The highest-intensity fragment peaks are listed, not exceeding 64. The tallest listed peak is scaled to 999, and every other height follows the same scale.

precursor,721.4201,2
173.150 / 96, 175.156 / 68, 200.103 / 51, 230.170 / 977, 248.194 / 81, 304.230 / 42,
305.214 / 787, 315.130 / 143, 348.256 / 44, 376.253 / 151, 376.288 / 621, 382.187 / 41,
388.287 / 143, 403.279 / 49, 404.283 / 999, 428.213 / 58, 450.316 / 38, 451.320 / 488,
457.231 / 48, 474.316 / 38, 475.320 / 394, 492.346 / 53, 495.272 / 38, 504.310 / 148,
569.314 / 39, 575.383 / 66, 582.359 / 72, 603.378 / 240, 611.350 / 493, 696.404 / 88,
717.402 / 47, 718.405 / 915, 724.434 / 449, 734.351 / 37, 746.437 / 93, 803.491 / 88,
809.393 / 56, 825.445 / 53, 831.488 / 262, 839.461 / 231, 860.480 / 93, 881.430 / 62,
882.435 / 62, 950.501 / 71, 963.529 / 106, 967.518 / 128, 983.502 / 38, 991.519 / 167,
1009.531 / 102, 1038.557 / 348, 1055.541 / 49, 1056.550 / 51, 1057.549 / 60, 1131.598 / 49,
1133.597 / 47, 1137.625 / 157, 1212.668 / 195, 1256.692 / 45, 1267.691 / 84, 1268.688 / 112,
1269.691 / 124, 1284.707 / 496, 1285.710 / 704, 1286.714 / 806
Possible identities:
  (tmtpro)-VAQDLC(cam)K(tmtpro)	very high
PTMs: a TMTpro tag on the N-terminus, carbamidomethylation on C6 and a TMTpro tag on K7; Molecular formula: C50[13C]14H110N12[15N]4O18S; Mass error: +0.0 ppm; Bonds covered: 6 of 6; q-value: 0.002; Taxon: Homo sapiens; Neutral mass: 1440.826 Da; Stretches of unproven order: none
Matched peaks: y1 +K(tmtpro) 451.320, y2 +C(cam) 611.350, y3 +L 724.434, y4 +D 839.461, y5 +Q 967.518, y6 +A 1038.557, b1 +(tmtpro)-V 404.283, b2 +A 475.320, b3 +Q 603.378, b4 +D 718.405, b5 +L 831.488, b6 +C(cam) 991.519, y5-NH3 950.501, a1 376.288, a3 575.383, a5 803.491, a6 963.529, AQ internal 200.103, AQD internal 315.130, AQDL internal 428.213, whole tag 305.214

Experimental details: Biological source: Homo sapiens. Digested with trypsin. Instrument: Orbitrap Exploris 480; fragmentation: HCD.